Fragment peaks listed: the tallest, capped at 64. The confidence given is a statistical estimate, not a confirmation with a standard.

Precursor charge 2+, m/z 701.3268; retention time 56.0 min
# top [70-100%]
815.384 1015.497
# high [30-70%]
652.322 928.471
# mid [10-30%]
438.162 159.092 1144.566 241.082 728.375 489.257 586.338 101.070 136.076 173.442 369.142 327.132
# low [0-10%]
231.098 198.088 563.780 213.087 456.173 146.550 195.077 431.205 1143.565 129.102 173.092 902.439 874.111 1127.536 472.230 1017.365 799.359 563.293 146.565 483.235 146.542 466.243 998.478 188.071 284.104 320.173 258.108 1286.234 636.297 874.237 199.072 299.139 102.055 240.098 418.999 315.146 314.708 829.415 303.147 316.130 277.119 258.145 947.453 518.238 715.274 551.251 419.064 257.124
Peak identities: 489.257 = y3, 652.322 = y4, 815.384 = y5, 928.471 = y6, 1015.497 = y7, 1143.565 = y8, 315.146 = y2-H2O, 316.130 = y2-NH3, 472.230 = y3-NH3, 998.478 = y7-NH3, 241.082 = b2-H2O, 369.142 = b3-H2O, 456.173 = b4-H2O, 102.055 = a1, 231.098 = a2, 240.098 = internal EQ-H2O, 258.108 = internal EQ, 299.139 = internal YY-CO, 320.173 = internal YR, 327.132 = internal YY, 483.235 = internal YYR, 101.070 = immonium Q, 136.076 = immonium Y, 159.092 = immonium W
First choice: EEQSLYYRQW
Posterior probability: 0.99
Runners-up: nothing close
Mods: none | Chemical formula: C64H88N16O20 | Theoretical neutral mass: 1400.6361 Da | Mass error: +2.1 ppm | Matched intensity: 64% | Bonds covered: 6 of 9 | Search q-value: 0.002 | Organism: Homo sapiens | Neutral mass: 1400.639 Da | Stretches of unproven order: R8-W10

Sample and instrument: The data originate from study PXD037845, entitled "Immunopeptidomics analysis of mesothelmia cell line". Sample organism: Homo sapiens. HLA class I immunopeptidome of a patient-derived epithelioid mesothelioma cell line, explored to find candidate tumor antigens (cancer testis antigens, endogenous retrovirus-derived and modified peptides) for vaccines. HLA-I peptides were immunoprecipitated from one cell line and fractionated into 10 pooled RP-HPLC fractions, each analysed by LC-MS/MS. The peptides were not produced by a protease digestion step. Instrument of acquisition: Orbitrap Fusion.